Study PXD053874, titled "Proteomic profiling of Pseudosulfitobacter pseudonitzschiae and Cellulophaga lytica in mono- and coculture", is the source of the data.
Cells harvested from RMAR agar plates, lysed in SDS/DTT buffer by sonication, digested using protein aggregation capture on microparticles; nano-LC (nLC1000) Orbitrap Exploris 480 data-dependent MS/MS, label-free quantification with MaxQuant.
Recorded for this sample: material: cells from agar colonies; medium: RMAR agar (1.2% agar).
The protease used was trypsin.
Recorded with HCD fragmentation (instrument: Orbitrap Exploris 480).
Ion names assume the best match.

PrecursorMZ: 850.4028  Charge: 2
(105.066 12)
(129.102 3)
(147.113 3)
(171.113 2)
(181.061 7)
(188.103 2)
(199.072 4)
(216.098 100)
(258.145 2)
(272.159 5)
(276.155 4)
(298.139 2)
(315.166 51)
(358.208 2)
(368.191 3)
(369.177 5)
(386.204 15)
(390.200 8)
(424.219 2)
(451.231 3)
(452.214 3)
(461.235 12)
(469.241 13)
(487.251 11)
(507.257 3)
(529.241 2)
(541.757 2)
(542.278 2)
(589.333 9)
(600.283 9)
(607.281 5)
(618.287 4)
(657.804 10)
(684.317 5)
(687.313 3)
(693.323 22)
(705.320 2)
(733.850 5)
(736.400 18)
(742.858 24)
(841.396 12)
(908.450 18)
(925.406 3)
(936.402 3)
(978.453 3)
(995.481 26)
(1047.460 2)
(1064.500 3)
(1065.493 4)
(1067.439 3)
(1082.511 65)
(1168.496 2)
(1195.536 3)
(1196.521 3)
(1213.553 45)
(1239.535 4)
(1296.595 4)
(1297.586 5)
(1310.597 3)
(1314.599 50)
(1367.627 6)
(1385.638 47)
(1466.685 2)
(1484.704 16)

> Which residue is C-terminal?
That is lysine (K).

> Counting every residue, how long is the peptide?
16 residues long.

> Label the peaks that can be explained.
216.098: b2, 1082.511: y10, 315.166: b3, 1314.599: y12, 1385.638: y13, 1213.553: y11, 995.481: y9, 742.858: y14^2, 693.323: y13^2, 736.400: y6, 908.450: y8, 1484.704: y14, 386.204: b4, 469.241: b5-18, 461.235: y4, 841.396: prec-18^2, 487.251: b5, 657.804: y12^2, 600.283: b6-18, 589.333: y5, 390.200: y3, 1367.627: y13-18, 733.850: y14-18^2, 684.317: y13-18^2, 607.281: y11^2, 272.159: VAT internal, 369.177: b4-17, 199.072: b2-17, 1065.493: y10-17, 276.155: y2, 1296.595: y12-18, 618.287: b6, 1196.521: y11-17, 1064.500: y10-18, 978.453: y9-17, 147.113: y1, 1310.597: b13, 129.102: y1-18, 368.191: b4-18, 687.313: b7-18, 1195.536: y11-18, 188.103: a2, 1466.685: y14-18, 705.320: b7, 298.139: b3-17, 541.757: y10^2, 171.113: VA internal, 358.208: a4, 258.145: y2-18

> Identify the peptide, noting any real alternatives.
SQVATMSSGDFKANEK
Certainty: 99%
Could also be: -

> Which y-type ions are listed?
y1, y2, y3, y4, y5, y6, y8, y9, y10, y11, y12, y13 and y14.

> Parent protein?
Isocitrate dehydrogenase [NADP] (Celly_0015, F0RFA8, Cellulophaga lytica), residues 169 to 184.